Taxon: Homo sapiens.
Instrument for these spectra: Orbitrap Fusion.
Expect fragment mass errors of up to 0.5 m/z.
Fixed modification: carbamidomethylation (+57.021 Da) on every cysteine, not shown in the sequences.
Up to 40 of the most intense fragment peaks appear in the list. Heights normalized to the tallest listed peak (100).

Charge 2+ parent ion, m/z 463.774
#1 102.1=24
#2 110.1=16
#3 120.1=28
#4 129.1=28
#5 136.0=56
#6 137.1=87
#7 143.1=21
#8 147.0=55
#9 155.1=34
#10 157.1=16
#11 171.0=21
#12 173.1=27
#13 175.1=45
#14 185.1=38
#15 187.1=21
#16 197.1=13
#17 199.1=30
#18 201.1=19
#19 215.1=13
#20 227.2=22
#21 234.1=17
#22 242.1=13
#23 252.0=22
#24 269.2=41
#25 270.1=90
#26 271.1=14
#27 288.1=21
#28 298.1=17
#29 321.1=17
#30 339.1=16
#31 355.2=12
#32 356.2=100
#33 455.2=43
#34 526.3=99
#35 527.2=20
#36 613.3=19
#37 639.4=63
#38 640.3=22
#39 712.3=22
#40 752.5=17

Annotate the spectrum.
y1 155.1
y2 269.2
y3 356.2
y4 455.2
y5 526.3
y6 639.4
y7 752.5
b2 175.1
b3 288.1
y1-H2O 137.1
y3-NH3 339.1
b2-H2O 157.1
b3-H2O 270.1
a2 147.0
y5 13C 527.2

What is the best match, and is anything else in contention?
SSLLAVSNK(+8.01) - confident

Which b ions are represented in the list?
b2 and b3.

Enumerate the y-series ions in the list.
y1, y2, y3, y4, y5, y6 and y7.